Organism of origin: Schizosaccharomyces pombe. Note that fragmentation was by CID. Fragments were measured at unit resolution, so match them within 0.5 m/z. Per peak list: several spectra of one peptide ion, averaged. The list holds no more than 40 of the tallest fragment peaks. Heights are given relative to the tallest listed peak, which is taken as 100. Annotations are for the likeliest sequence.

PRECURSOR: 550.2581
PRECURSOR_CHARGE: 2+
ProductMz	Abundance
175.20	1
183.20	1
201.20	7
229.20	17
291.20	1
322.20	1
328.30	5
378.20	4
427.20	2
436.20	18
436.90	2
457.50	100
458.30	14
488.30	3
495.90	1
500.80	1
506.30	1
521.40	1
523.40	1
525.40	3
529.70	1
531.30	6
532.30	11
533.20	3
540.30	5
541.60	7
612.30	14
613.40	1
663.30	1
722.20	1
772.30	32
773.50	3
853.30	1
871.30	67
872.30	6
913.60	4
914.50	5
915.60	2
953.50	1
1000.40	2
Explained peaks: 291.20 y3; 378.20 y4; 525.40 y5; 612.30 y6; 772.30 y7; 871.30 y8; 436.20 y8(2+); 1000.40 y9; 229.20 b2; 328.30 b3; 488.30 b4; 427.20 y8-H2O(2+); 201.20 a2; 613.40 y6 isotope; 872.30 y8 isotope
Proposed peptide: VEVC[Carbamidomethyl]SFSGSK
Match probability: 99%
Other possibilities: none
Intensity explained: 50%
Bond coverage: 7 of 9